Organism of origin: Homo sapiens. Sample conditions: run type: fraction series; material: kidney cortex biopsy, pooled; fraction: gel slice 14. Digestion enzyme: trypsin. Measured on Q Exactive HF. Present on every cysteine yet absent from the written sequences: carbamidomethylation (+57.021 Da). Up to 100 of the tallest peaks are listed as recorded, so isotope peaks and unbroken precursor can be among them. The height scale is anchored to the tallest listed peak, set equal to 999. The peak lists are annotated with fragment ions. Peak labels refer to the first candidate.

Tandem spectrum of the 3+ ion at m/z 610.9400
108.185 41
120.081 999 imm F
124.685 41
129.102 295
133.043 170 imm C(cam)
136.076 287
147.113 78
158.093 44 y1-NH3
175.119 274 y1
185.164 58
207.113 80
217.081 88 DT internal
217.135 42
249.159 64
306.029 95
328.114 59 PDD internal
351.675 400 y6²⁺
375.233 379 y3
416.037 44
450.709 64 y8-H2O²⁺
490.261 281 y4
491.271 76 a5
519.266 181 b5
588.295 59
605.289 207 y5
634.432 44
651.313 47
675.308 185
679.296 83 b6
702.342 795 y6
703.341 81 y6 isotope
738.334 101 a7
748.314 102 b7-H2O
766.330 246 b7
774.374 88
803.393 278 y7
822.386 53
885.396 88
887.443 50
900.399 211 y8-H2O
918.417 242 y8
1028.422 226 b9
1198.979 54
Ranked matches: {"GRGTFCSFDTPDDSIR": 0.99}
Formula: C76H115N23O28S; Monoisotopic mass: 1829.8003 Da; Mass error: -1.1 ppm; Explained intensity: 76%; Bond coverage: 10 of 15; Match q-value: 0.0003; Protein match: 4-aminobutyrate aminotransferase, mitochondrial (ABAT, P80404); Position in protein: 435-450; Protein's organism: Homo sapiens; Observed mass: 1829.798 Da; Stretches of unproven order: G1-F5, S14-I15